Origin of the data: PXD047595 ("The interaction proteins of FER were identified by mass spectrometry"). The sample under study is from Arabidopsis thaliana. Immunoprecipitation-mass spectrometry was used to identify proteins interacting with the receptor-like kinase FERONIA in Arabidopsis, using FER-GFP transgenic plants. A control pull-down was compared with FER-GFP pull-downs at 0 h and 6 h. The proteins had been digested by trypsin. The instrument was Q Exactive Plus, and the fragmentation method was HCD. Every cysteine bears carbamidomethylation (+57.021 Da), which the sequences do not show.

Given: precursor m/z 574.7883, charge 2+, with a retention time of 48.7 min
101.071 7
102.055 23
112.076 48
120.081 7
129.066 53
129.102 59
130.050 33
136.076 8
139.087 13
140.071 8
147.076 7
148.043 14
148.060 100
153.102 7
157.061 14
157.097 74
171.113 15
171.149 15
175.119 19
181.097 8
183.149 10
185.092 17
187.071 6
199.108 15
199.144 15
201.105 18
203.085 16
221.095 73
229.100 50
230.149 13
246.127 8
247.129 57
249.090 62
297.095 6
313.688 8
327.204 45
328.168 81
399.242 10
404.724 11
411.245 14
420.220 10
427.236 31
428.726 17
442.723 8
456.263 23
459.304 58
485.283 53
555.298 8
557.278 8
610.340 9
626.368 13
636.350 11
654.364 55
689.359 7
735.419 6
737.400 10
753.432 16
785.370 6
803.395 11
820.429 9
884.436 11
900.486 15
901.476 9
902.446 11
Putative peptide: M(+15.99)TPTKPMVVE
Match confidence: more likely than not
Observed mass: 1147.562 Da
Annotated peaks:
y1 148.060
y2 247.129
y8 900.486
b2 249.090
b8 902.446
y1-H2O 130.050
b2-CH4SO 185.092
b5-H2O 557.278
b7-H2O 785.370
b8-H2O 884.436
b8-H2O²⁺ 442.723
a2 221.095
internal PTK 327.204
internal PMV 328.168
internal PMVV 427.236
internal KPMV 456.263
internal PTKPM 555.298
internal PTKPMV 654.364
immonium E 102.055